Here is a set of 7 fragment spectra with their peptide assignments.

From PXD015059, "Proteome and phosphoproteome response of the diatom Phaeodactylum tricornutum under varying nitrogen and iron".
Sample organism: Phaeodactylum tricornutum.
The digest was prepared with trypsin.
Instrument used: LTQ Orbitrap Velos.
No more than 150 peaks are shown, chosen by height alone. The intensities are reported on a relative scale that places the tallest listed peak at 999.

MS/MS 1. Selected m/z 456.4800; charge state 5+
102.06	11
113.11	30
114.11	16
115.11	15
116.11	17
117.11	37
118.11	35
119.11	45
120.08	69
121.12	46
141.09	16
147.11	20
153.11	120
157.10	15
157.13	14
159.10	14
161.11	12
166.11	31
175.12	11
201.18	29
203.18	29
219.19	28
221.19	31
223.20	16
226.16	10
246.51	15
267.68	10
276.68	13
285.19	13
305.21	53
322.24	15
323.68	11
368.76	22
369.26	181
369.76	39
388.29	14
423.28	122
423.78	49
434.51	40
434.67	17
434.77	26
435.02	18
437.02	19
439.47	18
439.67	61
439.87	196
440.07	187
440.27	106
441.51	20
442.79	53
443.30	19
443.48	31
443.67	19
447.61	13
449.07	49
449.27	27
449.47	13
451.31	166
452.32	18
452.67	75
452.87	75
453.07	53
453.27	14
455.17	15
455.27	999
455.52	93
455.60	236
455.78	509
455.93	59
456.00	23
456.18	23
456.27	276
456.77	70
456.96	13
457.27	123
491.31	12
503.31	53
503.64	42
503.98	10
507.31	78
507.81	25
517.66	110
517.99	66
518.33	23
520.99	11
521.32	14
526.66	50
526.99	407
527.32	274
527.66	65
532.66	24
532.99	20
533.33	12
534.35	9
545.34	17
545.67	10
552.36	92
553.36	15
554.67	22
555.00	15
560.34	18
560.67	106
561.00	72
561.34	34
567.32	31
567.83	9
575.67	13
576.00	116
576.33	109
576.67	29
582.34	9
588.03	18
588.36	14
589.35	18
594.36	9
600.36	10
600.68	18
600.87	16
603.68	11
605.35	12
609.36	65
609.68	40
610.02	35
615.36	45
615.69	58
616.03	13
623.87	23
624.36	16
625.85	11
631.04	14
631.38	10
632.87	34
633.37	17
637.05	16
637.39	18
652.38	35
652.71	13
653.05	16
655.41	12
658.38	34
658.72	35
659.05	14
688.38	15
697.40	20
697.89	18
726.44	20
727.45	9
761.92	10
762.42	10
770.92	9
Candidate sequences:
1) [iTRAQ8plex]-K[iTRAQ8plex]FELGRPAAM[Oxidation]TK[iTRAQ8plex] picked at isotope +1, 0.85
2) [iTRAQ8plex]-K[iTRAQ8plex]FELGRP[Oxidation]AAMTK[iTRAQ8plex] picked at isotope +1, 0.05
Too few site-determining ions to place the modification firmly.
Protein match: 40S ribosomal protein S8 (PTTT1_LOCUS1845, A0A8J9SD94); Residues: 26-37; Protein's organism: Phaeodactylum tricornutum; Order not fixed by the main ion series: L4-A8
Explained peaks under the best match: 526.99 b(9)+++, 456.27 parent^5, 527.32 b(9)+++ iso1, 369.26 b(1)++, 451.31 y(1), 576.00 b(10)+++, 576.33 b(10)+++ iso1, 552.36 y(2), 507.31 b(3)++, 452.67 parent-H2O^5, 452.87 parent-NH3^5, 527.66 b(9)+++ iso2, 442.79 b(2)++, 453.07 parent-NH3^5 iso1, 503.31 b(8)+++, 121.12 reporter ion, 119.11 reporter ion, 503.64 b(8)+++ iso1, 369.76 b(1)++ iso1, 117.11 reporter ion, 118.11 reporter ion, 632.87 y(9)++, 443.48 parent-CH4SO^5, 567.32 y(8)-H2O++, 113.11 reporter ion, 576.67 b(10)+++ iso2, 507.81 b(3)++ iso1, 623.87 y(9)-H2O++, 697.40 y(10)++, 443.30 b(2)++ iso1, 443.67 parent-CH4SO^5 iso1, 452.32 y(1) iso1, 116.11 reporter ion, 633.37 y(9)++ iso1, 114.11 reporter ion, 624.36 y(9)-H2O++ iso1, 600.87 y(9)-CH4SO++, 688.38 y(10)-H2O++, 115.11 reporter ion, 553.36 y(2) iso1, 453.27 parent-NH3^5 iso2, 276.68 y(2)++, 102.06 immonium E, 503.98 b(8)+++ iso2, 762.42 y(11)-NH3++, 761.92 y(11)-H2O++, 267.68 y(2)-H2O++, 226.16 y(1)++, 567.83 y(8)-H2O++ iso1, 534.35 y(2)-H2O, 770.92 y(11)++

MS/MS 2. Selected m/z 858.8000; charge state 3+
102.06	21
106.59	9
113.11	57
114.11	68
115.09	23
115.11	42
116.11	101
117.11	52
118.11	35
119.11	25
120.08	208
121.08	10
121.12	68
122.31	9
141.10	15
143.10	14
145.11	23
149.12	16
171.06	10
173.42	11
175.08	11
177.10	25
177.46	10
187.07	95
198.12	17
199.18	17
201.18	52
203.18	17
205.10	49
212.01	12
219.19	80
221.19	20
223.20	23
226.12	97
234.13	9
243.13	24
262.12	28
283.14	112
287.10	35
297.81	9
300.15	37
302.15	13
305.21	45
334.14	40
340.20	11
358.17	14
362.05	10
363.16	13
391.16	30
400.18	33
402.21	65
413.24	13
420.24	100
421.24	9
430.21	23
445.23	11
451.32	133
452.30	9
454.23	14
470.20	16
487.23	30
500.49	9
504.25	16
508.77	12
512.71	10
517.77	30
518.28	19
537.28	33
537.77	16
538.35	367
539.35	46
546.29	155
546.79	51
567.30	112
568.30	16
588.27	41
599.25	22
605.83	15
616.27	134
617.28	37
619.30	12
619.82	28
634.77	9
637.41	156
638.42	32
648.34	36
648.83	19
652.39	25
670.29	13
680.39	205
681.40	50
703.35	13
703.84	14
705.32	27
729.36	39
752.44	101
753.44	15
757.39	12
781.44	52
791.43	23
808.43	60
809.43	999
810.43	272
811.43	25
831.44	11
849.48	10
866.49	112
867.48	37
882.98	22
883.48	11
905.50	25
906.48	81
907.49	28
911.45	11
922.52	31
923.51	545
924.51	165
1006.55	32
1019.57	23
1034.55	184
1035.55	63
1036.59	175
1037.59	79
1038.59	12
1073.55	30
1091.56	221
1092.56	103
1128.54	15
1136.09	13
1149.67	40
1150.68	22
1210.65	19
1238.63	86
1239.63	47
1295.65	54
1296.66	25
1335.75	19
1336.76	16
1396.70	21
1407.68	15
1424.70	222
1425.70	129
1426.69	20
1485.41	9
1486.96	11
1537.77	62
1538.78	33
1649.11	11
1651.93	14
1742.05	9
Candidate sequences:
1) [iTRAQ8plex]-DFLEPQGFGELLGNDVSK[iTRAQ8plex] picked at isotope +1, 0.99
Protein match: Isochorismatase-like domain-containing protein (PTTT1_LOCUS8311, A0A8J9X1Y0); Residues: 2-19; Protein's organism: Phaeodactylum tricornutum; Order not fixed by the main ion series: none
Explained peaks: 809.43 b(4), 923.51 y(6), 538.35 y(2), 810.43 b(4) iso1, 1424.70 b(10), 1091.56 b(7), 680.39 b(3), 1034.55 b(6), 1036.59 y(7), 924.51 y(6) iso1, 637.41 y(3), 616.27 internal PQGFGE, 451.32 y(1), 1425.70 b(10) iso1, 283.14 internal PQG, 567.30 b(2), 866.49 y(5), 1092.56 b(7) iso1, 752.44 y(4), 116.11 reporter ion, 420.24 b(1), 226.12 internal PQ, 187.07 internal GE, 1238.63 b(8), 906.48 b(5), 1037.59 y(7) iso1, 114.11 reporter ion, 121.12 reporter ion, 1035.55 b(6) iso1, 1537.77 b(11), 113.11 reporter ion, 1295.65 b(9), 781.44 a(4), 117.11 reporter ion, 681.40 b(3) iso1, 205.10 internal GF, 1239.63 b(8) iso1, 539.35 y(2) iso1, 305.21 whole tag, 115.11 reporter ion, 1149.67 y(8), 334.14 internal FGE, 300.15 internal GEL, 867.48 y(5) iso1, 617.28 internal PQGFGE iso1, 118.11 reporter ion, 287.10 internal GND, 1538.78 b(11) iso1, 1006.55 a(6), 638.42 y(3) iso1, 1073.55 b(7)-H2O, 391.16 internal GFGE, 487.23 internal PQGFG, 262.12 internal GFG, 652.39 a(3), 905.50 y(6)-H2O, 177.10 internal GF-CO, 119.11 reporter ion, 243.13 internal LE, 791.43 b(4)-H2O, 430.21 internal PQGF, 1019.57 y(7)-NH3, 882.98 y(14)++, 1150.68 y(8) iso1, 102.06 immonium E, 1396.70 a(10), 1426.69 b(10) iso2, 1335.75 y(10), 198.12 internal PQ-CO, 1336.76 y(10) iso1, 1407.68 b(10)-NH3, 753.44 y(4) iso1, 413.24 internal GELL, 1038.59 y(7) iso2, 883.48 y(14)++ iso1

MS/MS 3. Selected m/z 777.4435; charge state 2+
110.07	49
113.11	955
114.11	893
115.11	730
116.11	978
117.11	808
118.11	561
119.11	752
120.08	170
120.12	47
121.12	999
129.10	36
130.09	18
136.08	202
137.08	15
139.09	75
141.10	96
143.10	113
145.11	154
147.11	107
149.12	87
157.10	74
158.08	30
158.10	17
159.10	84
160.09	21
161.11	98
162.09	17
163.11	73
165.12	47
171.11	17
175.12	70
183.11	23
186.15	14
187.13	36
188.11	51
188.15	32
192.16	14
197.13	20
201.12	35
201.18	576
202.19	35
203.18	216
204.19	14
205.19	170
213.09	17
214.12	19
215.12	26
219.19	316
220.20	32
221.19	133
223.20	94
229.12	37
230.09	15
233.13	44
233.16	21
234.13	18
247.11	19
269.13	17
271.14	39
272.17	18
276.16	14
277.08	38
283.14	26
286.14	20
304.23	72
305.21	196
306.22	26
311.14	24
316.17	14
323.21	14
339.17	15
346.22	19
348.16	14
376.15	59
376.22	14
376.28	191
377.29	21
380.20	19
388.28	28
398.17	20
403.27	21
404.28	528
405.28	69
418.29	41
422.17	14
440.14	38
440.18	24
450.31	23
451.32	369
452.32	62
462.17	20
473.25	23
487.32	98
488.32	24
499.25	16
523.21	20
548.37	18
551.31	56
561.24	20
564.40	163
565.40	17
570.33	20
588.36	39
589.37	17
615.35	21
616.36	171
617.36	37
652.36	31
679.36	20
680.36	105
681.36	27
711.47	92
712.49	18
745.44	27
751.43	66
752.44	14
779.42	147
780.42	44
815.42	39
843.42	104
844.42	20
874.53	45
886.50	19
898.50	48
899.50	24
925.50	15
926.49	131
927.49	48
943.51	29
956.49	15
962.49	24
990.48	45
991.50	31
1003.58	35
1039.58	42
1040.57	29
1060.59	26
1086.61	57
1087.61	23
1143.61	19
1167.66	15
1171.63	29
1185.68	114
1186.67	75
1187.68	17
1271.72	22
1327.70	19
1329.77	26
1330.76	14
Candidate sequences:
1) [iTRAQ8plex]-VM[Oxidation]Q[Deamidated]YFIK[iTRAQ8plex], 0.99
Protein match: BiP (Q41074); Residues: 264-270; Protein's organism: Phaeodactylum tricornutum; Order not fixed by the main ion series: none
Explained peaks: 121.12 reporter ion, 116.11 reporter ion, 113.11 reporter ion, 114.11 reporter ion, 117.11 reporter ion, 119.11 reporter ion, 115.11 reporter ion, 118.11 reporter ion, 404.28 b(1), 451.32 y(1), 136.08 immonium Y, 305.21 whole tag, 376.28 a(1), 616.36 b(3)-CH4SO, 564.40 y(2), 779.42 b(4)-CH4SO, 926.49 b(5)-CH4SO, 680.36 b(3), 843.42 b(4), 487.32 b(2)-CH4SO, 711.47 y(3), 405.28 b(1) iso1, 452.32 y(1) iso1, 1086.61 y(6)-CH4SO, 551.31 b(2), 927.49 b(5)-CH4SO iso1, 120.12 reporter ion, 990.48 b(5), 874.53 y(4), 780.42 b(4)-CH4SO iso1, 1039.58 b(6)-CH4SO, 815.42 a(4), 440.14 internal M[Oxidation]Q[Deamidated]Y, 617.36 b(3)-CH4SO iso1, 1003.58 y(5), 652.36 a(3), 1040.57 b(6)-CH4SO iso1, 745.44 parent-CH4SO++, 681.36 b(3) iso1, 962.49 a(5), 1087.61 y(6)-CH4SO iso1, 377.29 a(1) iso1, 844.42 b(4) iso1, 565.40 y(2) iso1, 137.08 immonium Y iso1

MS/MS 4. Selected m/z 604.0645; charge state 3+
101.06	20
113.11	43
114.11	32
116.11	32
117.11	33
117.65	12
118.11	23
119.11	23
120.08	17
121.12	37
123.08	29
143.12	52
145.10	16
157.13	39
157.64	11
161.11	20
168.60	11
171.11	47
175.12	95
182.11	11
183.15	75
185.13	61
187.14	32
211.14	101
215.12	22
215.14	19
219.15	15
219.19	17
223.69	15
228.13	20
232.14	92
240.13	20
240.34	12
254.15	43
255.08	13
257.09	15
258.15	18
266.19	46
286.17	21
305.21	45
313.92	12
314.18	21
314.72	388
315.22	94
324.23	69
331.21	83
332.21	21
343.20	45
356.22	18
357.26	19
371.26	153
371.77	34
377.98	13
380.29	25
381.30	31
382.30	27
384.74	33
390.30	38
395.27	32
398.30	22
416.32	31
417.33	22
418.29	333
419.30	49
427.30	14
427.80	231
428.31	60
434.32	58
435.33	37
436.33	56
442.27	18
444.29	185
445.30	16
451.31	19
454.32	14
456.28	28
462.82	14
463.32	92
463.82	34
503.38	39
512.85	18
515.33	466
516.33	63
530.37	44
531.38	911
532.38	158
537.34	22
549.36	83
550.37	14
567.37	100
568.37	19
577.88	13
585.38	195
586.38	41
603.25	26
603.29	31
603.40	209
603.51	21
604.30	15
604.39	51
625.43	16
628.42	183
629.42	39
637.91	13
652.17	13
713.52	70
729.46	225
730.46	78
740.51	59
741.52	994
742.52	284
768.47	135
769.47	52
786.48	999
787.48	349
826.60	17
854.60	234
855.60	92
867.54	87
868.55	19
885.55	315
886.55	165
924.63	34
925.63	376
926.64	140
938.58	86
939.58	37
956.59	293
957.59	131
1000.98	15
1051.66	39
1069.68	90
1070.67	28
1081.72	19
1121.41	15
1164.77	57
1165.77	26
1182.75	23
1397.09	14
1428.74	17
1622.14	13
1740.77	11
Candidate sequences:
1) [iTRAQ8plex]-ILPLLAVGTIALVGR, 0.99
Protein match: Uncharacterized protein (PTTT1_LOCUS32869, A0A8J9TRA0); Residues: 58-72; Protein's organism: Phaeodactylum tricornutum; Peptide ends: one end was not made by the enzyme; Order not fixed by the main ion series: P3-L4
Explained peaks: 786.48 y(8), 741.52 b(4), 531.38 b(2), 515.33 y(5), 925.63 b(6), 787.48 y(8) iso1, 418.29 b(1), 885.55 y(9), 956.59 y(10), 742.52 b(4) iso1, 854.60 b(5), 729.46 y(7), 444.29 y(4), 628.42 y(6), 886.55 y(9) iso1, 532.38 b(2) iso1, 926.64 b(6) iso1, 768.47 y(8)-H2O, 957.59 y(10) iso1, 211.14 internal LP, 175.12 y(1), 232.14 y(2), 855.60 b(5) iso1, 1069.68 y(11), 867.54 y(9)-H2O, 938.58 y(10)-H2O, 331.21 y(3), 730.46 y(7) iso1, 183.15 internal LP-CO, 713.52 a(4), 324.23 internal LPL, 516.33 y(5) iso1, 185.13 internal LA, 1164.77 b(9)-H2O, 769.47 y(8)-H2O iso1, 143.12 internal AV-CO, 419.30 b(1) iso1, 171.11 internal AV, 343.20 internal GTIA, 113.11 reporter ion, 629.42 y(6) iso1, 1051.66 y(11)-H2O, 157.13 internal LA-CO, 503.38 a(2), 390.30 a(1), 939.58 y(10)-H2O iso1, 121.12 reporter ion, 384.74 y(8)-H2O++, 117.11 reporter ion, 187.14 internal TI-CO, 116.11 reporter ion, 395.27 internal PLLA, 114.11 reporter ion, 1165.77 b(9)-H2O iso1, 118.11 reporter ion, 119.11 reporter ion, 215.12 y(2)-NH3, 332.21 y(3) iso1, 314.18 y(3)-NH3, 286.17 internal TIA, 228.13 internal AVG, 215.14 internal TI, 1081.72 b(8), 445.30 y(4) iso1

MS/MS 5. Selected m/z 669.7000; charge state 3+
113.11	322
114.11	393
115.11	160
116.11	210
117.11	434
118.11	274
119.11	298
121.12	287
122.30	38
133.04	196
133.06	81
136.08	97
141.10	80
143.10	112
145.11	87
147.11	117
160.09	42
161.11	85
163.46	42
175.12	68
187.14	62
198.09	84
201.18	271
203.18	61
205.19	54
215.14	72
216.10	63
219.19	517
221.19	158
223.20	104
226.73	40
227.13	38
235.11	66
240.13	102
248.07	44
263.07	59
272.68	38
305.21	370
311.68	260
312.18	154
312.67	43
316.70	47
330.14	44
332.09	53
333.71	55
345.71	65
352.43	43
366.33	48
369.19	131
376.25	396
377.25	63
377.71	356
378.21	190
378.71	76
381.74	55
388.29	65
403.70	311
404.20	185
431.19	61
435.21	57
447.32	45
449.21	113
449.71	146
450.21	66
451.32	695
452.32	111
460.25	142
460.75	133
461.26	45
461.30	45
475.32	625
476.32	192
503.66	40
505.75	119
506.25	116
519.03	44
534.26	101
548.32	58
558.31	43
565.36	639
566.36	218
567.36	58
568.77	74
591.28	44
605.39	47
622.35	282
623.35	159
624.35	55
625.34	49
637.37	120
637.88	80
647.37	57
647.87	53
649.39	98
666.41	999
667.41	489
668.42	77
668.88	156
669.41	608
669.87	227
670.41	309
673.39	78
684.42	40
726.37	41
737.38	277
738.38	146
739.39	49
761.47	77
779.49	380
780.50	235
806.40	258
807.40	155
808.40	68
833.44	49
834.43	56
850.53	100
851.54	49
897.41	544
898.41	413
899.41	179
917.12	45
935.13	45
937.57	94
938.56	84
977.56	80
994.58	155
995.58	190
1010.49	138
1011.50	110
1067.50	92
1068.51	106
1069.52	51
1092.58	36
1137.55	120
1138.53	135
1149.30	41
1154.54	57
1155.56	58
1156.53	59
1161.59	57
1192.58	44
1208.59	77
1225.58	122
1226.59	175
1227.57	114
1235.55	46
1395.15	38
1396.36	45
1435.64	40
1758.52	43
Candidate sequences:
1) [iTRAQ8plex]-AVM[Oxidation]DC[Carbamidomethyl]LGSALTNK[iTRAQ8plex] picked at isotope +3, 0.99
Protein match: Serine hydroxymethyltransferase (PTTT1_LOCUS44092, A0A8J9TKJ8); Residues: 42-54; Protein's organism: Phaeodactylum tricornutum; Order not fixed by the main ion series: none
Explained peaks: 666.41 y(3), 451.32 y(1), 565.36 y(2), 475.32 b(2), 897.41 b(5), 667.41 y(3) iso1, 117.11 reporter ion, 898.41 b(5) iso1, 376.25 b(1), 114.11 reporter ion, 779.49 y(4), 305.21 whole tag, 113.11 reporter ion, 119.11 reporter ion, 121.12 reporter ion, 622.35 b(3), 737.38 b(4), 118.11 reporter ion, 806.40 y(12)-NH3++, 780.50 y(4) iso1, 566.36 y(2) iso1, 116.11 reporter ion, 133.04 immonium C(cam), 476.32 b(2) iso1, 995.58 y(7) iso1, 899.41 b(5) iso2, 115.11 reporter ion, 623.35 b(3) iso1, 994.58 y(7), 738.38 b(4) iso1, 1010.49 b(6), 1225.58 b(9), 452.32 y(1) iso1, 1011.50 b(6) iso1, 850.53 y(5), 649.39 y(3)-NH3, 937.57 y(6), 938.56 y(6) iso1, 198.09 internal TN-H2O, 977.56 y(7)-NH3, 668.42 y(3) iso2, 761.47 y(4)-H2O, 215.14 internal LT, 216.10 internal TN, 377.25 b(1) iso1, 187.14 internal LT-CO, 263.07 internal M[Oxidation]D, 1154.54 b(8), 624.35 b(3) iso2, 381.74 y(4)-NH3++, 333.71 y(3)++, 625.34 y(9)-H2O++, 851.54 y(5) iso1, 739.39 b(4) iso2, 447.32 a(2)

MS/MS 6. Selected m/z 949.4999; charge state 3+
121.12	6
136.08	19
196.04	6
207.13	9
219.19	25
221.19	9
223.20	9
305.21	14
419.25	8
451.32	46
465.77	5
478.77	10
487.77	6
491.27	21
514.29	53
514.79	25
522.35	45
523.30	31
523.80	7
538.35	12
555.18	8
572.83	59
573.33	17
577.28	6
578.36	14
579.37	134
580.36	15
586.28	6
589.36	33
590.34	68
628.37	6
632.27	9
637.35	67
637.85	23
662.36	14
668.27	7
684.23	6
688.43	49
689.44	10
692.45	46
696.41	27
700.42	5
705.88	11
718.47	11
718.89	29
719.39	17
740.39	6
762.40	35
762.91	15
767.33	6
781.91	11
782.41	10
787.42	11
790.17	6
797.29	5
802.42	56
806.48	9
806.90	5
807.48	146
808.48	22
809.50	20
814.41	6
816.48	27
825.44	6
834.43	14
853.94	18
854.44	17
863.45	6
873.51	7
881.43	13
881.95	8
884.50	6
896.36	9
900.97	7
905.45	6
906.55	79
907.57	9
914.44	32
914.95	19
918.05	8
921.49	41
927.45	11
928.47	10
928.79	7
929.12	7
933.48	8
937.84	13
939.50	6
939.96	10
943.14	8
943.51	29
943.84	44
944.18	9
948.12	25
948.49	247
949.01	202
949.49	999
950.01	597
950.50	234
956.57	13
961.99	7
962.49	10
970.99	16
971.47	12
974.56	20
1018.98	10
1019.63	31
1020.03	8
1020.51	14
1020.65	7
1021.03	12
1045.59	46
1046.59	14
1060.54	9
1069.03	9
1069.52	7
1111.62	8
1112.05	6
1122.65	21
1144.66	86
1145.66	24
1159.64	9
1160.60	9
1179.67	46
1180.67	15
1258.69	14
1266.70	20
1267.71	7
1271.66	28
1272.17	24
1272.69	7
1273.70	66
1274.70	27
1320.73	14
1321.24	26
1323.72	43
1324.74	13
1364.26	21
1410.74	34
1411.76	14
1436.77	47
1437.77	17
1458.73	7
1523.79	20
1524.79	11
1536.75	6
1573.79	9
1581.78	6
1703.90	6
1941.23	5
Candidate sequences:
1) [iTRAQ8plex]-NAVVQGTAVEYSGSGCLVDIGAK[iTRAQ8plex], 0.99
Protein match: S1 motif domain-containing protein (PHATRDRAFT_10847, B7FU58); Residues: 24-46; Protein's organism: Phaeodactylum tricornutum; Order not fixed by the main ion series: A2-V3
Explained peaks: 807.48 y(5), 579.37 y(3), 1144.66 b(9), 906.55 y(6), 590.34 y(9)++, 1273.70 b(10), 688.43 b(4), 1436.77 b(11), 1179.67 y(9), 692.45 y(4), 451.32 y(1), 1045.59 b(8), 522.35 y(2), 943.84 parent-H2O+++ iso1, 1323.72 y(11), 1410.74 y(12), 589.36 b(3), 1019.63 y(7), 943.51 parent-H2O+++, 816.48 b(5), 1274.70 b(10) iso1, 1145.66 b(9) iso1, 808.48 y(5) iso1, 1122.65 y(8), 1266.70 y(10), 1523.79 b(12), 974.56 b(7), 136.08 immonium Y, 1437.77 b(11) iso1, 1180.67 y(9) iso1, 662.36 y(11)++, 1046.59 b(8) iso1, 787.42 y(13)++, 705.88 y(12)++, 1524.79 b(12) iso1, 928.47 y(16)-NH3++, 944.18 parent-H2O+++ iso2, 1573.79 y(13), 419.25 b(1), 1267.71 y(10) iso1, 873.51 b(6), 121.12 reporter ion

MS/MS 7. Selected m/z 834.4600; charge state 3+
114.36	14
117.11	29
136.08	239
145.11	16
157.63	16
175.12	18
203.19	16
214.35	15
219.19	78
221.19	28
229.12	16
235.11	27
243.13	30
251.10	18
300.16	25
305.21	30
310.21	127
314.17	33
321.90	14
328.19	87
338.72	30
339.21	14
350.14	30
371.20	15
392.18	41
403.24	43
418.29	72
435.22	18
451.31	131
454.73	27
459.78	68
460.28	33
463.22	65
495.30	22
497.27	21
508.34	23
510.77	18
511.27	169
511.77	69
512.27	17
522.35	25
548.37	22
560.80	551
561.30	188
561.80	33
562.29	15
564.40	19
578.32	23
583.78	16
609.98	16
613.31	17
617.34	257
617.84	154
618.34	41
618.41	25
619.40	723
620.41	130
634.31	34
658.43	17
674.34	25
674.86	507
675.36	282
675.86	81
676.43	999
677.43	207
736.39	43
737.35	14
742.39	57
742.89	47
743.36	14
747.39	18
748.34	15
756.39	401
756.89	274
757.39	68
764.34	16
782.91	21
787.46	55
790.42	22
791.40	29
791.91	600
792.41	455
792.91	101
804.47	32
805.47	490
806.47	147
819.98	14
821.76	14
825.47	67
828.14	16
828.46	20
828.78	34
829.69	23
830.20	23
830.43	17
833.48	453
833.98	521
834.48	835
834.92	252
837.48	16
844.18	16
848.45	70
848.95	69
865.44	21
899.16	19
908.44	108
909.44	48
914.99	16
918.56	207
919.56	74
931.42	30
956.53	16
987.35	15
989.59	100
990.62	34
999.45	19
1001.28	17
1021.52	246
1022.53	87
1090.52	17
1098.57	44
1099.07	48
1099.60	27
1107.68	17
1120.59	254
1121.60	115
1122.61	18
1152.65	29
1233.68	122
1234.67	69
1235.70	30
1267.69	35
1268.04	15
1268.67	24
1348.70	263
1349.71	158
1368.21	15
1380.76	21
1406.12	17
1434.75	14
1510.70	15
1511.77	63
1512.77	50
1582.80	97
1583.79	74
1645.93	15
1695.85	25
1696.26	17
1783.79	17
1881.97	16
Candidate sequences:
1) [iTRAQ8plex]-IC[Carbamidomethyl]SAGDIVLDYAIEGPAK[iTRAQ8plex] picked at isotope +1, 0.99
Protein match: Uncharacterized protein (PTTT1_LOCUS3118, A0A8J9TDB0); Residues: 187-204; Protein's organism: Phaeodactylum tricornutum; Order not fixed by the main ion series: S3-A4, G5-D6
Explained peaks: 676.43 y(4), 619.40 y(3), 805.47 y(5), 1348.70 b(10), 1120.59 b(8), 1021.52 b(7), 136.08 immonium Y, 677.43 y(4) iso1, 918.56 y(6), 1349.71 b(10) iso1, 806.47 y(5) iso1, 451.31 y(1), 620.41 y(3) iso1, 310.21 y(3)++, 1233.68 b(9), 1121.60 b(8) iso1, 908.44 b(6), 989.59 y(7), 1582.80 b(12), 328.19 internal DIV, 1022.53 b(7) iso1, 1583.79 b(12) iso1, 919.56 y(6) iso1, 418.29 b(1), 1234.67 b(9) iso1, 459.78 y(6)++, 463.22 internal LDYA, 1511.77 b(11), 787.46 y(5)-H2O, 1512.77 b(11) iso1, 909.44 b(6) iso1, 403.24 y(5)++, 736.39 b(4), 392.18 internal LDY, 314.17 internal AIE, 460.28 y(6)++ iso1, 243.13 internal IE, 350.14 internal DYA, 305.21 whole tag, 338.72 y(4)++, 117.11 reporter ion, 1152.65 y(8), 300.16 internal IEG, 522.35 y(2), 578.32 b(2), 495.30 y(7)++, 1380.76 y(10), 1122.61 b(8) iso2, 229.12 internal DI